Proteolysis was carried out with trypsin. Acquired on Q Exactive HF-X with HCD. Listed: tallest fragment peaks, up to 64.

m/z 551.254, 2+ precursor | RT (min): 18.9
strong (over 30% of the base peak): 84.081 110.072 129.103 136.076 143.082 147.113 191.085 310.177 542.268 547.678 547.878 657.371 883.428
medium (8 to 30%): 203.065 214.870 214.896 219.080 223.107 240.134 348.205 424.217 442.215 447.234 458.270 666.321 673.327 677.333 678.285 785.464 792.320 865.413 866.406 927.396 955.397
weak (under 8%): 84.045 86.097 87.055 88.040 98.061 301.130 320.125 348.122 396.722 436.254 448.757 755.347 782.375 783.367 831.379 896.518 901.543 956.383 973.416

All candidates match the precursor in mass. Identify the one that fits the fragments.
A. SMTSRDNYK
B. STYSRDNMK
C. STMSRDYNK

A, that is, SMTSRDNYK. The b and y ions that match come to 11 for A, 2 for B and 6 for C.

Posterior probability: 99%
Assigned peaks:
m/z 147.113: y1
m/z 310.177: y2
m/z 424.217: y3
m/z 782.375: y6
m/z 883.428: y7
m/z 442.215: y7++
m/z 219.080: b2
m/z 320.125: b3
m/z 678.285: b6
m/z 792.320: b7
m/z 955.397: b8
m/z 129.103: y1-H2O
m/z 677.333: y5-H2O
m/z 865.413: y7-H2O
m/z 866.406: y7-NH3
m/z 191.085: a2
m/z 927.396: a8
m/z 84.081: immonium K-NH3
m/z 87.055: immonium N
m/z 88.040: immonium D
m/z 136.076: immonium Y